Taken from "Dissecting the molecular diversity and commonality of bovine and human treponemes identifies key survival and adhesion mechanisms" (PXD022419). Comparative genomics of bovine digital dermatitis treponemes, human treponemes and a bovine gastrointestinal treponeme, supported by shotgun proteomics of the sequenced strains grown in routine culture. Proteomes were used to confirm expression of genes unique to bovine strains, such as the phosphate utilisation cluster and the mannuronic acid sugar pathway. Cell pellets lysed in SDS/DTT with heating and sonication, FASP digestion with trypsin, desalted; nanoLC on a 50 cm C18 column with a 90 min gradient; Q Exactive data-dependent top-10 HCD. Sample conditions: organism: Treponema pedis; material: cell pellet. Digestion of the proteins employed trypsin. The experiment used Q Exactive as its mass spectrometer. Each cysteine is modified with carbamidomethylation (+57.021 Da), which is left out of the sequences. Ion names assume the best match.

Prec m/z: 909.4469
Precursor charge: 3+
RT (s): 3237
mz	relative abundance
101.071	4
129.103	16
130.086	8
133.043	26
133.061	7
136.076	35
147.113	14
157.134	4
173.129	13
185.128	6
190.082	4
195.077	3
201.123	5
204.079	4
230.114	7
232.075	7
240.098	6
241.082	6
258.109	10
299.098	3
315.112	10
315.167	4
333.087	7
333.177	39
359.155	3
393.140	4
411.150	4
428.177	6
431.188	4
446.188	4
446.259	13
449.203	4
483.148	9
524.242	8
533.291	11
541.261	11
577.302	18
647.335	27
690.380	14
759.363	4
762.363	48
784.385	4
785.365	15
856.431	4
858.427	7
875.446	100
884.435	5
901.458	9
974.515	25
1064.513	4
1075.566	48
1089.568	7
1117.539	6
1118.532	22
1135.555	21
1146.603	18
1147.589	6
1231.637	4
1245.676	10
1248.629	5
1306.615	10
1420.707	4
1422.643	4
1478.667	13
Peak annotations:
147.11  y(1) +K
333.18  y(3) +GE
446.26  y(4) +I
533.29  y(5) +S
647.34  y(6) +N
762.36  y(7) +D
875.45  y(8) +L
974.52  y(9) +V
1075.57  y(10) +T
1146.60  y(11) +A
1306.62  y(12) +C
1478.67  y(14) +GD
258.11  b(2) +QE
359.16  b(3) +T
446.19  b(4) +S
901.46  b(8)
1064.51  b(9) +Y
1135.56  b(10) +A
1248.63  b(11) +I
1420.71  b(13) +GD
129.10  y(1)-H2O
130.09  y(1)-NH3
315.17  y(3)-H2O
858.43  y(8)-NH3
240.10  b(2)-H2O
241.08  b(2)-NH3
428.18  b(4)-H2O
541.26  b(5)-H2O
784.39  b(7)-H2O
785.37  b(7)-NH3
884.44  b(8)-NH3
1117.54  b(10)-H2O
1118.53  b(10)-NH3
1231.64  b(11)-NH3
101.07  a(1)
230.11  a(2)
157.13  int(AI-CO)
173.13  int(SI-CO)
185.13  int(AI)
201.12  int(SI)
204.08  int(CA-CO)
232.08  int(CA)
333.09  int(GDC)
449.20  int(DVYA)
133.04  imm C(cam)
136.08  imm Y
Best match: QETSIKDVYAIGDCATVLDNSIGEK
How sure: 0.99
Modifications: only the fixed ones
Calculated mass: 2725.3116 Da
Intensity explained: 84%
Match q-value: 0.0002
Protein match: NADH oxidase (TPE_0842, S5ZYX1)
Location: 281-305
Stretches of unproven order: Q1-E2, I5-V8, G12-D13, G23-E24